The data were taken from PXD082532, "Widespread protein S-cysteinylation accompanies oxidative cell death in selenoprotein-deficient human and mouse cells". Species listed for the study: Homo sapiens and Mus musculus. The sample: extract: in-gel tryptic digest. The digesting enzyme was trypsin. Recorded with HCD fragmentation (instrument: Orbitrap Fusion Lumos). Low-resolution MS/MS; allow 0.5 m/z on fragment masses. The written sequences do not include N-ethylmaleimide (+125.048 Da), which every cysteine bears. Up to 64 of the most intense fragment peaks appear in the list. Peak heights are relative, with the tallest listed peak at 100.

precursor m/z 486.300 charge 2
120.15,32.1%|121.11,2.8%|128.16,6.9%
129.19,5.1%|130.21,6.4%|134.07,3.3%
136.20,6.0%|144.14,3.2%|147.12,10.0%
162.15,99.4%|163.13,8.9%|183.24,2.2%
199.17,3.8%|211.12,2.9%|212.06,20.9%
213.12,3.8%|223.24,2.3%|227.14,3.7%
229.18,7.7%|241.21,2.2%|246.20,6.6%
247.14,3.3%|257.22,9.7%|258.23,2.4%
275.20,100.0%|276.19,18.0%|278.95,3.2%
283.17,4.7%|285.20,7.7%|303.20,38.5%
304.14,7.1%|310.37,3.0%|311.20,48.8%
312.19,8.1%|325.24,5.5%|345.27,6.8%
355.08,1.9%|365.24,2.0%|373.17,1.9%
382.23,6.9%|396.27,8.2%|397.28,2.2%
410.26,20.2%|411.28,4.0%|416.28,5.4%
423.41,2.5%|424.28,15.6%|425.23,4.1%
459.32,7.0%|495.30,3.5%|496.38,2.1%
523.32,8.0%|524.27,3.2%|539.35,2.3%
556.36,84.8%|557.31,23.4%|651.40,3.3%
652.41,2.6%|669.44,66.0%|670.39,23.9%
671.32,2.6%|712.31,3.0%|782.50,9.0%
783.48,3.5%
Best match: (ac)-FIIPNVVK
Estimated probability: 0.80
Next best: none found
Precursor neutral mass: 970.585 Da
Fragment ions:
| m/z | ion |
|---|---|
| 120.15 | imm(F) |
| 147.12 | y1 |
| 162.15 | a1 |
| 229.18 | y2-17 |
| 246.20 | y2 |
| 275.20 | a2 |
| 285.20 | b2-18 |
| 303.20 | b2 |
| 345.27 | y3 |
| 416.28 | b3 |
| 459.32 | y4 |
| 495.30 | b4-18 |
| 539.35 | y5-17 |
| 556.36 | y5 |
| 557.31 | y5+i |
| 651.40 | y6-18 |
| 669.44 | y6 |
| 670.39 | y6+i |
| 782.50 | y7 |
| 783.48 | y7+i |